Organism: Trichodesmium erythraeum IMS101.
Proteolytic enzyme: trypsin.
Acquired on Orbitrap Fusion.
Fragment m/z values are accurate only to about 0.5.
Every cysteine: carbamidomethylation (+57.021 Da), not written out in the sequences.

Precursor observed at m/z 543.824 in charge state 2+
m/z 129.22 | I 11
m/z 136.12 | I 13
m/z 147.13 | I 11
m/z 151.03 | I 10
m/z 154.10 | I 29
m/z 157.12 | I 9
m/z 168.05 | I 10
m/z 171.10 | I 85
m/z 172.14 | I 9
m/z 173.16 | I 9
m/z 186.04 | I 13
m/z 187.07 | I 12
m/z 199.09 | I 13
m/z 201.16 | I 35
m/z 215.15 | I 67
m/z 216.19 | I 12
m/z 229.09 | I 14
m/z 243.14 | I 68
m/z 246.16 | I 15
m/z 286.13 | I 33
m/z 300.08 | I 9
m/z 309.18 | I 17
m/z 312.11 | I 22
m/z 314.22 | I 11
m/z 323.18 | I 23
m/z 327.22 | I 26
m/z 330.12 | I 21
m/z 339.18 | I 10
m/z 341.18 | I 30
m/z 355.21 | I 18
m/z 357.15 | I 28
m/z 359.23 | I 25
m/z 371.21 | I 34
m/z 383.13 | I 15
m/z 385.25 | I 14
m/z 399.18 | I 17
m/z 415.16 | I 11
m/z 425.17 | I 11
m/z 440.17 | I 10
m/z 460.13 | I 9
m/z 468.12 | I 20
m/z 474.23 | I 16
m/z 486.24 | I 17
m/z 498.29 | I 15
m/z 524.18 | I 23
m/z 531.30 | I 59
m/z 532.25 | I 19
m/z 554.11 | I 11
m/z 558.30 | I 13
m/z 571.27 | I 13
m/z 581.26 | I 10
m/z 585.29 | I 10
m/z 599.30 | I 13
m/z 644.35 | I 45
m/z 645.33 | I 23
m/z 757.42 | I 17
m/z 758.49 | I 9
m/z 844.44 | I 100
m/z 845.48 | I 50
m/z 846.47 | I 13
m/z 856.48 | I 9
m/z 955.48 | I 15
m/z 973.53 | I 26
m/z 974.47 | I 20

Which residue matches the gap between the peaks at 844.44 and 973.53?
The distance between the peaks is 129.09, which fits the residue mass of glutamate (E), 129.04.

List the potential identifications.
IESLIGDLVK (0.99)

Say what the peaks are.
147.13 [y1+], 215.15 [a2+], 229.09 [y2-NH3+], 243.14 [b2+], 246.16 [y2+], 312.11 [b3-H2O+], 330.12 [b3+], 341.18 [y3-H2O+], 359.23 [y3+], 415.16 [a4+], 425.17 [b4-H2O+], 474.23 [y4+], 531.30 [y5+], 532.25 [y5+ iso1], 644.35 [y6+], 645.33 [y6+ iso1], 757.42 [y7+], 758.49 [y7+ iso1], 844.44 [y8+], 845.48 [y8+ iso1], 955.48 [y9-H2O+], 973.53 [y9+], 974.47 [y9+ iso1]

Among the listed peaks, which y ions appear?
y1, y2, y3, y4, y5, y6, y7, y8 and y9.